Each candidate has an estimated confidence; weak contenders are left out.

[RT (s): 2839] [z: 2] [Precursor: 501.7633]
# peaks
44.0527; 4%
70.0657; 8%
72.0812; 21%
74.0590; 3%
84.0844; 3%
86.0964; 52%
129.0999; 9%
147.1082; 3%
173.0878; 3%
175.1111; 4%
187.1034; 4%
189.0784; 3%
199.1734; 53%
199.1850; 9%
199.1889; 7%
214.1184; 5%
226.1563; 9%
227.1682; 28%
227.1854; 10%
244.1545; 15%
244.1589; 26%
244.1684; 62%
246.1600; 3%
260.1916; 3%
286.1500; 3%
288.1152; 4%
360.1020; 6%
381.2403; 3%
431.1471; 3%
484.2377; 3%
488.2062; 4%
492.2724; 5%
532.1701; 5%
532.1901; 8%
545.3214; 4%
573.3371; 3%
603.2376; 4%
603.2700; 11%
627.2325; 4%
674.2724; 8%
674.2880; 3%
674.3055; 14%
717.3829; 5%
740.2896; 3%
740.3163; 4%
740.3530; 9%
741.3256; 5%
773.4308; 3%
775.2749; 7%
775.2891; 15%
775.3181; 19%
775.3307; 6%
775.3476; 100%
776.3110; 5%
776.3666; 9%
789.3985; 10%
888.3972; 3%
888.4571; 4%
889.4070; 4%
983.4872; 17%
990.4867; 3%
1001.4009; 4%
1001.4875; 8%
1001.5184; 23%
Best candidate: LLTADEDPK as its M+1 isotope, probability 90%
Modified residues: none
Formula: C43H72N10O17
Share of listed intensity explained: 50%
Bonds covered: 6 of 8
Precursor neutral mass: 1001.512 Da (M+1 peak)
Order not shown by the fragments: D5-D7
Matched peaks: 147.1082 y1; 244.1684 y2; 603.2700 y5; 674.3055 y6; 775.3476 y7; 888.4571 y8; 227.1682 b2; 226.1563 y2-H2O; 381.2403 b4-H2O; 740.3530 b7-H2O; 199.1850 a2; 492.2724 parent-H2O 2+; 1001.5184 parent; 360.1020 DED internal; 431.1471 ADED internal; 70.0657 imm P; 74.0590 imm T; 84.0844 imm K-NH3; 86.0964 imm L/I

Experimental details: Conditions of this sample: organism: Lactobacillus reuteri; strain: ATCC 23272; material: cell pellet; time: 60 h growth; medium: MRS broth, anaerobic. Digestion protease: trypsin. MS used: TripleTOF 5600.